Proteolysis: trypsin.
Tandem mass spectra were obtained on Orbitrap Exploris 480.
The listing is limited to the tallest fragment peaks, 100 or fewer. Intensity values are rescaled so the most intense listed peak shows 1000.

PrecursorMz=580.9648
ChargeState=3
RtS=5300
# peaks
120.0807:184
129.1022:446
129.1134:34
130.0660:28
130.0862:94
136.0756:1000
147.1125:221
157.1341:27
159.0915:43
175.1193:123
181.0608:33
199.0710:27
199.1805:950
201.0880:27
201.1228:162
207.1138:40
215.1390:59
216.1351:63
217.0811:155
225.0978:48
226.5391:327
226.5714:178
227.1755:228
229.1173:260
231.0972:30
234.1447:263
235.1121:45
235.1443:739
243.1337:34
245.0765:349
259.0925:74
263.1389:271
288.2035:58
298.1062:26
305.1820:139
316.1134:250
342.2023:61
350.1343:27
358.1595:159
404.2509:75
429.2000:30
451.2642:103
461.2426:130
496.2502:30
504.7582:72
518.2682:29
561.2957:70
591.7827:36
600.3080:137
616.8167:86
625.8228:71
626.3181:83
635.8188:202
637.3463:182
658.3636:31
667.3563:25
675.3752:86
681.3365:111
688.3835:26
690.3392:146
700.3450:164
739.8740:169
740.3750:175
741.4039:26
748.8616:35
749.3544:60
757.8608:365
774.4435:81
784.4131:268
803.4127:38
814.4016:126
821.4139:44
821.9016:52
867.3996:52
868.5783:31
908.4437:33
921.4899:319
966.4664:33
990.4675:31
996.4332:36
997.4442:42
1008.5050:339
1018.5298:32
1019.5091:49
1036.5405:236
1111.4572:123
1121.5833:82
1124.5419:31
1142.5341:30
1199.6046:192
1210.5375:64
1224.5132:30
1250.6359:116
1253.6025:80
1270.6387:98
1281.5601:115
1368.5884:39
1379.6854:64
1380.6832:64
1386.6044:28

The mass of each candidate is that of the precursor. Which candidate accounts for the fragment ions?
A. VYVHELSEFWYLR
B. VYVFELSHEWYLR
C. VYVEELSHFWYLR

Selected: C, VYVEELSHFWYLR. Matched b and y ions per candidate: 11 for A, 11 for B and 18 for C.

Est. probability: 99%
Ion assignments: 120.0807 (imm. F), 129.1134 (imm. R), 136.0756 (imm. Y), 159.0915 (imm. W), 175.1193 (y1), 235.1443 (a2), 263.1389 (b2), 288.2035 (y2), 358.1595 (internal VEE), 451.2642 (y3), 461.2426 (y6^2+), 496.2502 (y7-NH3^2+), 504.7582 (y7^2+), 561.2957 (y8^2+), 616.8167 (y9-H2O^2+), 625.8228 (y9^2+), 637.3463 (y4), 681.3365 (y10-H2O^2+), 690.3392 (y10^2+), 739.8740 (y11^2+), 740.3750 (y11^2+ isotope), 784.4131 (y5), 821.4139 (y12^2+), 921.4899 (y6), 1008.5050 (y7), 1121.5833 (y8), 1250.6359 (y9), 1379.6854 (y10), 1380.6832 (y10 isotope)
Probably co-isolated: LLDEAYDFVRDVASK (3+, m/z 580.96): 147.1125 (y1), 227.1755 (b2), 234.1447 (y2), 305.1820 (y3), 342.2023 (b3), 404.2509 (y4), 675.3752 (y6), 774.4435 (y7), 1036.5405 (y9), 1199.6046 (y10), 1270.6387 (y11)